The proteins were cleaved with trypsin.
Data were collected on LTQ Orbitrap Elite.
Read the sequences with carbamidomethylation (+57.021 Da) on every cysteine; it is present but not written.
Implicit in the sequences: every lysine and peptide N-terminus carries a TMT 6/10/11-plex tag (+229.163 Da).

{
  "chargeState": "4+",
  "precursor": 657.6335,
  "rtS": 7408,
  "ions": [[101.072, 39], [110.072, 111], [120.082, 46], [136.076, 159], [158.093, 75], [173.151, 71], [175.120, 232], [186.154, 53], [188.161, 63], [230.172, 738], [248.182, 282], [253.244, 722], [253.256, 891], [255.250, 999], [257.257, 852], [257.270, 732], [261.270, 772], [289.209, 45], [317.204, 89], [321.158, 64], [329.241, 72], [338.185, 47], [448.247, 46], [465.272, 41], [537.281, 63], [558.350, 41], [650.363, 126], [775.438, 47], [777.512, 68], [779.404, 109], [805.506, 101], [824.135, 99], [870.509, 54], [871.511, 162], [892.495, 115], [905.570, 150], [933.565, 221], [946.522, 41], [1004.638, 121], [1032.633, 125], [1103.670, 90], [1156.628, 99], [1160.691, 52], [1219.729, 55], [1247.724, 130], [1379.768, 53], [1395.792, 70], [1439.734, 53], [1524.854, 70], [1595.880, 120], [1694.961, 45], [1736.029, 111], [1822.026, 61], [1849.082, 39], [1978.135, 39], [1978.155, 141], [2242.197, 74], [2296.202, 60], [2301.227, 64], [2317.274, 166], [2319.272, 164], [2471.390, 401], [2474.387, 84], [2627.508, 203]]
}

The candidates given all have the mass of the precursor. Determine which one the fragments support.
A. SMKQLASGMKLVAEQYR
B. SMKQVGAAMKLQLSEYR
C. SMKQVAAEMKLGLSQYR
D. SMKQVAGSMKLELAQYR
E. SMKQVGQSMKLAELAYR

Selected: D, SMKQVAGSMKLELAQYR.

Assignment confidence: very strong
Peak identities:
175.120	y1+
338.185	y2+
537.281	y4+
650.363	y5+
779.404	y6+
892.495	y7+
1524.854	y11+
1595.880	y12+
1694.961	y13+
317.204	b1+
448.247	b2+
805.506	b3+
933.565	b4+
1032.633	b5+
1103.670	b6+
1160.691	b7+
1247.724	b8+
1736.029	b10+
1978.135	b12+
158.093	y1-NH3+
321.158	y2-NH3+
289.209	a1+
777.512	a3+
905.570	a4+
1004.638	a5+
1219.729	a8+
2627.508	parent+
101.072	imm(Q)
136.076	imm(Y)
230.172	cleaved tag